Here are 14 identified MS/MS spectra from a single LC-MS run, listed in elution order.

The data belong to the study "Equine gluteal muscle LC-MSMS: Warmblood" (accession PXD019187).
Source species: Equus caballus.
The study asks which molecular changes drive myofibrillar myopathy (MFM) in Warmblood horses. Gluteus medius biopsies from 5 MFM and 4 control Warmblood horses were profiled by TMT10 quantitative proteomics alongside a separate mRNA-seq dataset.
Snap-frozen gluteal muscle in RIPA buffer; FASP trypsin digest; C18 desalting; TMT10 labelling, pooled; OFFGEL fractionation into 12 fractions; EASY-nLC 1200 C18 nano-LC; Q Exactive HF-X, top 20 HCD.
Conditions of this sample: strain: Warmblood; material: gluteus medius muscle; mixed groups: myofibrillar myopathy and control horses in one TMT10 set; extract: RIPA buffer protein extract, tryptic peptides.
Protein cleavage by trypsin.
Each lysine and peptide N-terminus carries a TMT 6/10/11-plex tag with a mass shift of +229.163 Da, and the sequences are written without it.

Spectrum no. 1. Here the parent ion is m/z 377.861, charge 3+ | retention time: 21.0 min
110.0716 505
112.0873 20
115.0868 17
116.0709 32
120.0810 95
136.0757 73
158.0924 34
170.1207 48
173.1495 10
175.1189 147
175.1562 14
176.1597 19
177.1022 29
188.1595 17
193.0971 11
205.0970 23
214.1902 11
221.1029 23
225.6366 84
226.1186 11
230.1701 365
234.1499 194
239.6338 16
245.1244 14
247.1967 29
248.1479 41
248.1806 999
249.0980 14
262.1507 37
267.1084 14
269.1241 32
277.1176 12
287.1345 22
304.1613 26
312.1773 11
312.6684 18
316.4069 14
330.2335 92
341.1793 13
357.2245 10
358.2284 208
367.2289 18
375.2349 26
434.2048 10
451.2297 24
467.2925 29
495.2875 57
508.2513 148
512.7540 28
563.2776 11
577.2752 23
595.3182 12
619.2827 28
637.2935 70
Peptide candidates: {"QHEGFER": "99%"}
Elemental formula: C46[13C]4H75N14[15N]O15; From protein: Spectrin alpha, erythrocytic 1 (SPTA1, F6ZK25)
Explained peaks:
110.0716: immonium H
112.0873: immonium R-NH3
120.0810: immonium F
158.0924: y1-NH3
175.1189: y1
177.1022: internal-GF-CO
205.0970: internal-GF
226.1186: y3²⁺
230.1701: cleaved tag
239.6338: b2-NH3²⁺
248.1479: b2²⁺
249.0980: internal-HE-H2O
267.1084: internal-HE
277.1176: internal-FE
287.1345: y2-NH3
304.1613: y2
312.6684: b3²⁺
330.2335: a1
341.1793: b4²⁺
358.2284: b1
434.2048: y3-NH3
451.2297: y3
467.2925: a2
495.2875: b2
508.2513: y4
619.2827: y5-H2O
637.2935: y5

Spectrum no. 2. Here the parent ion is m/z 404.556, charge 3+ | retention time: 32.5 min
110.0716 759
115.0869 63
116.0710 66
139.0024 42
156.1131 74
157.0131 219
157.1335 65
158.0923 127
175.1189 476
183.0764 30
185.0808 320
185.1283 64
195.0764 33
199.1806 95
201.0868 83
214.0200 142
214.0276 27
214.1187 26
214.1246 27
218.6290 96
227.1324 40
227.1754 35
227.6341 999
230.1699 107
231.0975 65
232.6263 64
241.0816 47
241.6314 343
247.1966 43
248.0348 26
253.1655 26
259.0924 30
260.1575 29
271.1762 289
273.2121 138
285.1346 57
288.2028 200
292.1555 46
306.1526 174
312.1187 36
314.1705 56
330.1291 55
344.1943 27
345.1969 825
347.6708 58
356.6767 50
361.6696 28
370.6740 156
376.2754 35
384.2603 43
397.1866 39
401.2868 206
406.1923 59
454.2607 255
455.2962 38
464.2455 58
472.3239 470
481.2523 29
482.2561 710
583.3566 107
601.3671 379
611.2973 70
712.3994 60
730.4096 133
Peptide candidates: {"DHEEALIR": "99%"}
Elemental formula: C49[13C]4H87N14[15N]O17; From protein: CD34 molecule (CD34, F6S1S0)
Explained peaks:
110.0716: immonium H
157.1335: internal-AL-CO
158.0923: y1-NH3
175.1189: y1
183.0764: internal-EA-H2O
185.1283: internal-AL
199.1806: internal-LI-CO
201.0868: internal-EA
227.1754: internal-LI
230.1699: cleaved tag
231.0975: internal-EE-CO
232.6263: b2-H2O²⁺
241.0816: internal-EE-H2O
241.6314: b2²⁺
259.0924: internal-EE
271.1762: y2-NH3
288.2028: y2
306.1526: b3²⁺
312.1187: internal-EEA-H2O
314.1705: internal-EAL
330.1291: internal-EEA
345.1969: b1
361.6696: b4-H2O²⁺
370.6740: b4²⁺
384.2603: y3-NH3
397.1866: b5-H2O²⁺
401.2868: y3
406.1923: b5²⁺
454.2607: a2
455.2962: y4-NH3
464.2455: b2-H2O
472.3239: y4
482.2561: b2
583.3566: y5-H2O
601.3671: y5
611.2973: b3
712.3994: y6-H2O
730.4096: y6

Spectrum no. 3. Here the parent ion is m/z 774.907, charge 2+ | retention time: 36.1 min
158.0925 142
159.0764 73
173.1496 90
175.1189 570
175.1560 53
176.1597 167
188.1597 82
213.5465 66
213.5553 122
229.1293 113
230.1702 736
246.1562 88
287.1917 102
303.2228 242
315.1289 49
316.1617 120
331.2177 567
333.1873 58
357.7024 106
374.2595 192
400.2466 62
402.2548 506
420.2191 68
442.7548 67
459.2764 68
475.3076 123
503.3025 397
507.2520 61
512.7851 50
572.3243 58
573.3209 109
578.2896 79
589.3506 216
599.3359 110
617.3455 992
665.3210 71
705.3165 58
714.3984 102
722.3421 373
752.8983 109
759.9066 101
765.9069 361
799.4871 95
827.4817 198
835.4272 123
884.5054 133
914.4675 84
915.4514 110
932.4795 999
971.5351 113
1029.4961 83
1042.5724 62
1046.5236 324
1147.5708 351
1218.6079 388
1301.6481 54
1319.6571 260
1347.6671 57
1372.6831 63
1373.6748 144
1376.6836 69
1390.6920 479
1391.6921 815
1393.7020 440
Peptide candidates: {"TTSLQDGQSAVGR": "85%", "TTSLQGDQSAVGR": "5%"}
Elemental formula: C60[13C]4H110N19[15N]O24; From protein: Growth factor receptor-bound protein 14 (GRB14, F6U3U8)
Explained peaks, taking the likeliest candidate:
158.0925: y1-NH3
159.0764: internal-SA
175.1189: y1
230.1702: cleaved tag
303.2228: a1
331.2177: b1
402.2548: y4
507.2520: y10-NH3²⁺
599.3359: y6-H2O
617.3455: y6
765.9069: p-H2O²⁺
914.4675: b7-H2O
915.4514: b7-NH3
932.4795: b7
1042.5724: b8-H2O
1147.5708: b9
1218.6079: b10

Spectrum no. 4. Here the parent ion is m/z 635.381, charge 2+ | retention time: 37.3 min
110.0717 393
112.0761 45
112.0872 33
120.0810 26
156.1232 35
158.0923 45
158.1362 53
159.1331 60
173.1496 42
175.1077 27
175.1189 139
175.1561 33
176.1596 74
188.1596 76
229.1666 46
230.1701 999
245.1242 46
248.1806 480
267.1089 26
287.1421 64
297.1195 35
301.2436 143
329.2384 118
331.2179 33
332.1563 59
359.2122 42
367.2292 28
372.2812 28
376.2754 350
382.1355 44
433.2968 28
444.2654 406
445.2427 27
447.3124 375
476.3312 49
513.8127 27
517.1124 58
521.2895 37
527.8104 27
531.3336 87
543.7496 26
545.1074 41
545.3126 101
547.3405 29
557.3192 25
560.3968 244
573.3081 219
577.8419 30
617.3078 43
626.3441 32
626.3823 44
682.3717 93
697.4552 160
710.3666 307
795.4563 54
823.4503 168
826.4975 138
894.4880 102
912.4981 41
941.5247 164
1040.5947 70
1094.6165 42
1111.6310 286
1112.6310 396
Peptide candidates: {"VDEHLAK": "99%"}
Elemental formula: C51[13C]8H98N12[15N]2O16
Explained peaks:
110.0717: immonium H
230.1701: cleaved tag
267.1089: internal-EH
301.2436: a1
329.2384: b1
376.2754: y1
382.1355: internal-DEH
444.2654: b2
447.3124: y2
545.3126: a3
560.3968: y3
573.3081: b3
626.3823: p-H2O²⁺
682.3717: a4
697.4552: y4
710.3666: b4
795.4563: a5
823.4503: b5
826.4975: y5
894.4880: b6
941.5247: y6

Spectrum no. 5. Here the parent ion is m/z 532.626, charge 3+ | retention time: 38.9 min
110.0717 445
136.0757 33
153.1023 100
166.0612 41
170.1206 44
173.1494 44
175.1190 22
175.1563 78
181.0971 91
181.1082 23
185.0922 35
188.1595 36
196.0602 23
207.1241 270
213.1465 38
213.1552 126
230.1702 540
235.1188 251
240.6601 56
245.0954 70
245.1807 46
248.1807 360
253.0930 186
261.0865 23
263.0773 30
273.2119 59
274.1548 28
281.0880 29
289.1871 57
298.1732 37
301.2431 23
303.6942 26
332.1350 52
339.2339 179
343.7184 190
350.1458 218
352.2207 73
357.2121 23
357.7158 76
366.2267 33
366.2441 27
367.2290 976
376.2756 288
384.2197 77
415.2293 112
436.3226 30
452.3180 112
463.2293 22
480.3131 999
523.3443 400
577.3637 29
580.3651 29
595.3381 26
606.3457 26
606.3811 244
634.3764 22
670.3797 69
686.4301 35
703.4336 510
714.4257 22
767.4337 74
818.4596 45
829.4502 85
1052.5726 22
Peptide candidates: {"HLPHDPM[Oxidation]FK": "99%"}
Elemental formula: C68[13C]8H116N16[15N]2O17S
Explained peaks:
110.0717: immonium H
207.1241: internal-PH-CO
230.1702: cleaved tag
235.1188: internal-PH
240.6601: b2²⁺
245.0954: internal-PM[Oxidation]
253.0930: internal-HD
289.1871: b3²⁺
339.2339: a1
350.1458: internal-PHD
352.2207: y4-CH4SO²⁺
357.7158: b4²⁺
367.2290: b1
376.2756: y1
384.2197: y4²⁺
415.2293: b5²⁺
452.3180: a2
463.2293: internal-LPHD
480.3131: b2
523.3443: y2
577.3637: b3
606.3811: y3-CH4SO
670.3797: y3
686.4301: a4
703.4336: y4-CH4SO
714.4257: b4
767.4337: y4
818.4596: y5-CH4SO
829.4502: b5
1052.5726: y7-CH4SO

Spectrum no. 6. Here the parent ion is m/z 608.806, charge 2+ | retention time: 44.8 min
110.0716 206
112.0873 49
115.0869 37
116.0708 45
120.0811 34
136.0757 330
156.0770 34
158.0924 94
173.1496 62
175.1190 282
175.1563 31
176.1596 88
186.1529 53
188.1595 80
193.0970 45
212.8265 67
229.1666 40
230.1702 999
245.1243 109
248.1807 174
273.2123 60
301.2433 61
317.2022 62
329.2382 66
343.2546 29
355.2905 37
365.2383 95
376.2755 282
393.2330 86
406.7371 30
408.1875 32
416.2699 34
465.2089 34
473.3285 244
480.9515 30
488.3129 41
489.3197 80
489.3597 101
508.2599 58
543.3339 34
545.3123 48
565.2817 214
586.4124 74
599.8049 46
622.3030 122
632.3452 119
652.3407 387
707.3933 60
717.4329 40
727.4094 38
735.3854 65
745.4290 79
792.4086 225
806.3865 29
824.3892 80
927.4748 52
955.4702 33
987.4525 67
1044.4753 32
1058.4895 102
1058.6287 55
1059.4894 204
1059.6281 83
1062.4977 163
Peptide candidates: {"YGDGLGYSR": "99%"}
Elemental formula: C51[13C]4H82N13[15N]O17
Explained peaks:
112.0873: immonium R-NH3
136.0757: immonium Y
158.0924: y1-NH3
175.1190: y1
230.1702: cleaved tag
245.1243: y2-NH3
365.2383: a1
393.2330: b1
408.1875: y3-NH3
465.2089: y4-NH3
565.2817: b3
599.8049: p-H2O²⁺
622.3030: b4
652.3407: y6
707.3933: a5
735.3854: b5
792.4086: b6
806.3865: y8-H2O
824.3892: y8
927.4748: a7
955.4702: b7

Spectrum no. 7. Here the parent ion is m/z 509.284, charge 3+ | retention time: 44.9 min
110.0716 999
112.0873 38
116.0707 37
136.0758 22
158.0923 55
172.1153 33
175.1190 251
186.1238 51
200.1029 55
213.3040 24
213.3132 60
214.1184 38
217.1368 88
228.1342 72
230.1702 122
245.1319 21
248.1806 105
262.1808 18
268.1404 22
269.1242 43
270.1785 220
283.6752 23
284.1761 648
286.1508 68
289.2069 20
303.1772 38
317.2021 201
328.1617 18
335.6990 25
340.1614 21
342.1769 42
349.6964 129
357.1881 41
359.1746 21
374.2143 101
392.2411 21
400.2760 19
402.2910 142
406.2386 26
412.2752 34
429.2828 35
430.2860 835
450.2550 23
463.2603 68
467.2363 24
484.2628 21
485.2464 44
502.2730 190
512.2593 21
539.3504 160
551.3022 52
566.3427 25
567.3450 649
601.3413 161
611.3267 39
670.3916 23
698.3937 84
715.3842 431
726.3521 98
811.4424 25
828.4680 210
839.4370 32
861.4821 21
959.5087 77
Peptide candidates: {"SLHMINVQAQR": "99%"}
Elemental formula: C62[13C]4H113N20[15N]O18S; From protein: Nebulin (NEB, F6U1P4)
Explained peaks:
110.0716: immonium H
112.0873: immonium R-NH3
158.0923: y1-NH3
175.1190: y1
186.1238: internal-NV-CO
200.1029: internal-QA
214.1184: internal-NV
217.1368: internal-MI-CO
228.1342: internal-IN
230.1702: cleaved tag
245.1319: internal-MI
284.1761: b3²⁺
286.1508: y2-NH3
289.2069: a1
303.1772: y2
317.2021: b1
328.1617: internal-QAQ
342.1769: internal-NVQ
349.6964: b4²⁺
357.1881: y3-NH3
359.1746: internal-MIN
374.2143: y3
402.2910: a2
406.2386: b5²⁺
412.2752: b2-H2O
430.2860: b2
463.2603: b6²⁺
484.2628: y4-H2O
485.2464: y4-NH3
502.2730: y4
539.3504: a3
567.3450: b3
601.3413: y5
715.3842: y6
828.4680: y7
959.5087: y8

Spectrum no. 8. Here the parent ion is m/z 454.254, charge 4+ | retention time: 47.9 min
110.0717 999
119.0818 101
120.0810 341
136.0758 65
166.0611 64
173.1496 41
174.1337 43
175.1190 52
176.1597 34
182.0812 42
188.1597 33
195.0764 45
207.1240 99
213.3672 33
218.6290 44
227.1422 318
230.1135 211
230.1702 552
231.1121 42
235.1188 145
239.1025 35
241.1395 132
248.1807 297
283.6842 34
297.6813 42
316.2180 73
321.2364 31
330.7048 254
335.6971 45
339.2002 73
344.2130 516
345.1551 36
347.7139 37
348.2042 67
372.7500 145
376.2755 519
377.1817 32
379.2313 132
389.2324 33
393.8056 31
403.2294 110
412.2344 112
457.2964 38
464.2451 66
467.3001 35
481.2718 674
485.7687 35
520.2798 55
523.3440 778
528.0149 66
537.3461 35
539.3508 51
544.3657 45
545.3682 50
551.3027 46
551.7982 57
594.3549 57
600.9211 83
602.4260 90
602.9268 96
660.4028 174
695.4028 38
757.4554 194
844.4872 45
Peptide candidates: {"NHLTQFSPHFK": "99%"}
Elemental formula: C79[13C]8H130N20[15N]2O20; From protein: Glycogen debranching enzyme (AGL, A8BQB4)
Explained peaks:
110.0717: immonium H
120.0810: immonium F
207.1240: internal-PH-CO
230.1135: internal-TQ
230.1702: cleaved tag
235.1188: internal-PH
241.1395: b2²⁺
297.6813: b3²⁺
316.2180: a1
330.7048: y3²⁺
339.2002: b4-H2O²⁺
344.2130: b1
348.2042: b4²⁺
376.2755: y1
377.1817: internal-TQF
379.2313: y4²⁺
403.2294: b5-H2O²⁺
412.2344: b5²⁺
464.2451: b2-NH3
481.2718: b2
485.7687: b6²⁺
520.2798: b7-H2O²⁺
523.3440: y2
551.3027: y7-H2O²⁺
551.7982: y7-NH3²⁺
594.3549: b3
660.4028: y3
695.4028: b4
757.4554: y4
844.4872: y5

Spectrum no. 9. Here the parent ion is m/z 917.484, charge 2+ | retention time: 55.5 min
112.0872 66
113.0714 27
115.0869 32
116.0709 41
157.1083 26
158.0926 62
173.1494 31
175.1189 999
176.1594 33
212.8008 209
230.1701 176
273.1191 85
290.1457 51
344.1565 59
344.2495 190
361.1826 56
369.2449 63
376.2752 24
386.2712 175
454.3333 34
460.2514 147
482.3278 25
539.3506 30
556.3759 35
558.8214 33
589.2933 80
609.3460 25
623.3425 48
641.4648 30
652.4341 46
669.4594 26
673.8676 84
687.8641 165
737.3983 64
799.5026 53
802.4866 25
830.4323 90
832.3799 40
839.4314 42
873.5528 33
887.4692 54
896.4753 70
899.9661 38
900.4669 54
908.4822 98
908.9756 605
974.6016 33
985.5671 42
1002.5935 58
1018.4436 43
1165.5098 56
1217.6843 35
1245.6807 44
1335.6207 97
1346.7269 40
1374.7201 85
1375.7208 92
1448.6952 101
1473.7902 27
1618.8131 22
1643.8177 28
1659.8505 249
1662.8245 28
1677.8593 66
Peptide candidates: {"RIGIFGENEEVADR": "99%"}
Elemental formula: C76[13C]4H129N22[15N]O26; From protein: Calcium-transporting ATPase (ATP2A1, A0A5F5PZQ9)
Explained peaks:
112.0872: immonium R-NH3
157.1083: y1-H2O
158.0926: y1-NH3
175.1189: y1
230.1701: cleaved tag
273.1191: y2-NH3
290.1457: y2
344.1565: y3-NH3
361.1826: y3
386.2712: b1
460.2514: y4
482.3278: b2-NH3
539.3506: b3-NH3
556.3759: b3
558.8214: b8²⁺
589.2933: y5
623.3425: b9²⁺
641.4648: a4
652.4341: b4-NH3
669.4594: b4
687.8641: b10²⁺
737.3983: b11²⁺
799.5026: b5-NH3
830.4323: b13²⁺
832.3799: y7
873.5528: b6
908.4822: p-H2O²⁺
908.9756: p-NH3²⁺
974.6016: a7
985.5671: b7-NH3
1002.5935: b7
1018.4436: y9
1165.5098: y10
1217.6843: a9
1245.6807: b9
1335.6207: y12
1346.7269: a10
1374.7201: b10
1375.7208: b10 iso1
1448.6952: y13
1473.7902: b11
1659.8505: b13

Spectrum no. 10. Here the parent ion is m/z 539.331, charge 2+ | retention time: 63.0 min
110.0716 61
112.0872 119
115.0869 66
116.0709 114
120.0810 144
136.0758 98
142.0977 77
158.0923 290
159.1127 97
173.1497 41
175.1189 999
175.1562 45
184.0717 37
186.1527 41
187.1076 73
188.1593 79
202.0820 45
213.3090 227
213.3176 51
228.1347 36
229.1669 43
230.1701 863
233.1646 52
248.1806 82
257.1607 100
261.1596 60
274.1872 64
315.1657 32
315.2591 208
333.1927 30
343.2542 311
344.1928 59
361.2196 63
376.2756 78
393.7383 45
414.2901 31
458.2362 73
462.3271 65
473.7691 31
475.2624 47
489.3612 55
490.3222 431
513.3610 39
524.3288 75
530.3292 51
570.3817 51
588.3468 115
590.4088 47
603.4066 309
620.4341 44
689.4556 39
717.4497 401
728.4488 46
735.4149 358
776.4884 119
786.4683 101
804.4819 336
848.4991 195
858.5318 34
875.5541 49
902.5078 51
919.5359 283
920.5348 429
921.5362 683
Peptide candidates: {"LFLNSVR": "99%"}
Elemental formula: C47[13C]4H85N12[15N]O12; From protein: Apolipoprotein B (APOB, A0A3Q2HRX3)
Explained peaks:
112.0872: immonium R-NH3
120.0810: immonium F
158.0923: y1-NH3
159.1127: internal-SV-CO
175.1189: y1
184.0717: internal-NS-H2O
187.1076: internal-SV
202.0820: internal-NS
228.1347: internal-LN
230.1701: cleaved tag
233.1646: internal-FL-CO
257.1607: y2-NH3
261.1596: internal-FL
274.1872: y2
315.1657: internal-LNS
315.2591: a1
343.2542: b1
344.1928: y3-NH3
361.2196: y3
458.2362: y4-NH3
462.3271: a2
475.2624: y4
490.3222: b2
530.3292: p-H2O²⁺
588.3468: y5
603.4066: b3
689.4556: a4
717.4497: b4
735.4149: y6
776.4884: a5
786.4683: b5-H2O
804.4819: b5

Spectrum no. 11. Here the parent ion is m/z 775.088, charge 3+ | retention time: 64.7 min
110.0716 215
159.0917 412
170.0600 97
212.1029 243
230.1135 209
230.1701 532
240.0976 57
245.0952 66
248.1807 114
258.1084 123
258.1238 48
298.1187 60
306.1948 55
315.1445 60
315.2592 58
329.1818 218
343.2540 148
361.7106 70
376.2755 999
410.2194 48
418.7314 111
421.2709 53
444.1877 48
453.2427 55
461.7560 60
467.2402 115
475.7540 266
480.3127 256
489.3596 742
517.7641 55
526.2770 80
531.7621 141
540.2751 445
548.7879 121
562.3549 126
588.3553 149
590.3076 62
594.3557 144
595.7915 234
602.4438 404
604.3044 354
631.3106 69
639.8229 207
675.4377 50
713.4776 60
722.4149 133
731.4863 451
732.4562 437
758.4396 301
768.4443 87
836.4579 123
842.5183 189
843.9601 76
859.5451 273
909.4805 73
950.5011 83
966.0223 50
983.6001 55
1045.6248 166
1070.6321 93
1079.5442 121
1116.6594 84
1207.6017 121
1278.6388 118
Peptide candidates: {"IHNQNNEQAWQEILK": "99%"}
Elemental formula: C97[13C]8H165N27[15N]2O30; From protein: Holocytochrome c-type synthase (HCCS, F6YF82)
Explained peaks:
110.0716: immonium H
159.0917: immonium W
230.1135: internal-EQ-CO
230.1701: cleaved tag
240.0976: internal-EQ-H2O
258.1084: internal-EQ
258.1238: internal-AW
315.1445: internal-WQ
315.2592: a1
343.2540: b1
361.7106: b4²⁺
376.2755: y1
410.2194: b5-NH3²⁺
418.7314: b5²⁺
421.2709: y5-H2O²⁺
444.1877: internal-WQE
467.2402: b6-NH3²⁺
475.7540: b6²⁺
480.3127: b2
489.3596: y2
531.7621: b7-NH3²⁺
540.2751: b7²⁺
594.3557: b3
595.7915: b8-NH3²⁺
602.4438: y3
604.3044: b8²⁺
631.3106: b9-NH3²⁺
639.8229: b9²⁺
713.4776: y4-H2O
722.4149: b4
731.4863: y4
836.4579: b5
842.5183: y5-NH3
859.5451: y5
950.5011: b6
1045.6248: y6
1079.5442: b7
1116.6594: y7
1207.6017: b8
1278.6388: b9

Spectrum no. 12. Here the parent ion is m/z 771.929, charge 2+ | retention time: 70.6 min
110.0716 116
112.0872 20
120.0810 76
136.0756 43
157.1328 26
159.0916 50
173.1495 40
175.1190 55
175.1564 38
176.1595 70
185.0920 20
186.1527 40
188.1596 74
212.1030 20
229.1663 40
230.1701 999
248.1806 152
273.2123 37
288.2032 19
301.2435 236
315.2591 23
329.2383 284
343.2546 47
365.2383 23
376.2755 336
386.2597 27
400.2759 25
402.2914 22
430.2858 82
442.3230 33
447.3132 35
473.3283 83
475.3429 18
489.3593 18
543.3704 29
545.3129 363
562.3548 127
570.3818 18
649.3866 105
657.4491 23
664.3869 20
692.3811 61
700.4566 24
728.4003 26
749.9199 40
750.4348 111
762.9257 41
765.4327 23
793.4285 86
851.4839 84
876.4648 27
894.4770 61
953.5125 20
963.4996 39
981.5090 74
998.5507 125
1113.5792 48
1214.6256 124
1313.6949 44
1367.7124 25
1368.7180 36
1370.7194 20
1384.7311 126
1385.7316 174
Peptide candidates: {"VTDFTTSWK": "99%"}
Elemental formula: C66[13C]8H113N13[15N]2O20; From protein: Spectrin beta chain (SPTB, A0A3Q2HTV6)
Explained peaks:
120.0810: immonium F
159.0916: immonium W
230.1701: cleaved tag
301.2435: a1
329.2383: b1
376.2755: y1
402.2914: a2
430.2858: b2
545.3129: b3
562.3548: y2
649.3866: y3
664.3869: a4
692.3811: b4
750.4348: y4
762.9257: p-H2O²⁺
765.4327: a5
793.4285: b5
851.4839: y5
876.4648: b6-H2O
894.4770: b6
953.5125: a7
963.4996: b7-H2O
981.5090: b7
998.5507: y6
1113.5792: y7
1214.6256: y8

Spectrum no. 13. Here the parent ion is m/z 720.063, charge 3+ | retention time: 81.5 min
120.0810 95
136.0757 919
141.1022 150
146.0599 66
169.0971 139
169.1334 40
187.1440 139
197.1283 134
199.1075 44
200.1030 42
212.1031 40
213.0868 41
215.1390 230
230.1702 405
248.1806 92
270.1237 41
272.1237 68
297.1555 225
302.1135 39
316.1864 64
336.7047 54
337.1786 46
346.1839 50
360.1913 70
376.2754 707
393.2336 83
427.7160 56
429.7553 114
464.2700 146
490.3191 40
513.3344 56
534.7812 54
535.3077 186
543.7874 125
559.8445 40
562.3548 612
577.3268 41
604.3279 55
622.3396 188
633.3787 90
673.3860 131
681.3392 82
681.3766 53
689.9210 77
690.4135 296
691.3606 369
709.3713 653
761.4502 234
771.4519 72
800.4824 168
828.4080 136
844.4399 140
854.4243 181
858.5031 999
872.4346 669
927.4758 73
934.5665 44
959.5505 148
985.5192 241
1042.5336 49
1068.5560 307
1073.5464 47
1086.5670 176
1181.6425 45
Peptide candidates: {"YAASSYLTLTPAQWK": "99%"}
Elemental formula: C96[13C]8H158N20[15N]2O27; From protein: Immmunoglobulin lambda light chain variable region (IGL, A0A0A1E6L5)
Explained peaks:
136.0757: immonium Y
141.1022: internal-PA-CO
169.0971: internal-PA
187.1440: internal-LT-CO
197.1283: internal-LT-H2O
199.1075: internal-TP
200.1030: internal-AQ
215.1390: internal-LT
230.1702: cleaved tag
297.1555: internal-PAQ
316.1864: internal-TLT
376.2754: y1
393.2336: b1
429.7553: y5²⁺
464.2700: b2
535.3077: b3
562.3548: y2
604.3279: b4-H2O
622.3396: b4
673.3860: y3-NH3
681.3766: a5
690.4135: y3
691.3606: b5-H2O
709.3713: b5
761.4502: y4
844.4399: a6
854.4243: b6-H2O
858.5031: y5
872.4346: b6
959.5505: y6
985.5192: b7
1068.5560: b8-H2O
1086.5670: b8
1181.6425: b9-H2O
Likely interfering peptide: NSSYFVEWIPNNVK [z=3] - b4 681.3392, y5 800.4824, b5 828.4080, b6 927.4758

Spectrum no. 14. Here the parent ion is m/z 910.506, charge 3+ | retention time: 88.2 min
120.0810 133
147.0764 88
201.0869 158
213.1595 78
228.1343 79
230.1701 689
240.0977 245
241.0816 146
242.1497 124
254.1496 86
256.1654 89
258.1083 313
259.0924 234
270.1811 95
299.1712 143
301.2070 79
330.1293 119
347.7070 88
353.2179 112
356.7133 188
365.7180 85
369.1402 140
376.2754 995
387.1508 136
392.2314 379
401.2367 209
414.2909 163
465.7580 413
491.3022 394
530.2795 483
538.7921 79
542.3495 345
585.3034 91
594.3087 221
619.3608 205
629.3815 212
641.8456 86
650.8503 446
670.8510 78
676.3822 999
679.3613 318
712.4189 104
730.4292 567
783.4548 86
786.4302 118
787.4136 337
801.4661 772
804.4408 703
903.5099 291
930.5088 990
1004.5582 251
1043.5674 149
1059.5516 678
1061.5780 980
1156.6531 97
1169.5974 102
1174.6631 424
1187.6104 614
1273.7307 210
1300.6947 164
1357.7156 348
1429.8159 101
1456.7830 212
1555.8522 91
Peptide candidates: {"ALQSTAEEQLGVVLGTVQGQDK": "99%"}
Elemental formula: C112[13C]8H203N29[15N]2O40; From protein: Atypical kinase COQ8A, mitochondrial (COQ8A, A0A9L0SB36)
Explained peaks:
201.0869: internal-AE
213.1595: internal-VL
228.1343: internal-VQ
230.1701: cleaved tag
240.0977: internal-EQ-H2O
241.0816: internal-EE-H2O
242.1497: internal-LQ
256.1654: internal-GVV
258.1083: internal-EQ
259.0924: internal-EE
270.1811: internal-LGV
299.1712: internal-QLG
301.2070: b1
330.1293: internal-AEE
369.1402: internal-EEQ-H2O
376.2754: y1
387.1508: internal-EEQ
414.2909: b2
491.3022: y2
542.3495: b3
619.3608: y3
629.3815: b4
676.3822: y4
712.4189: b5-H2O
730.4292: b5
783.4548: b6-H2O
786.4302: y5-H2O
787.4136: y5-NH3
801.4661: b6
804.4408: y5
903.5099: y6
930.5088: b7
1004.5582: y7
1043.5674: y8-H2O
1059.5516: b8
1061.5780: y8
1156.6531: y9-H2O
1169.5974: b9-H2O
1174.6631: y9
1187.6104: b9
1273.7307: y10
1300.6947: b10
1357.7156: b11
1429.8159: y12
1456.7830: b12
1555.8522: b13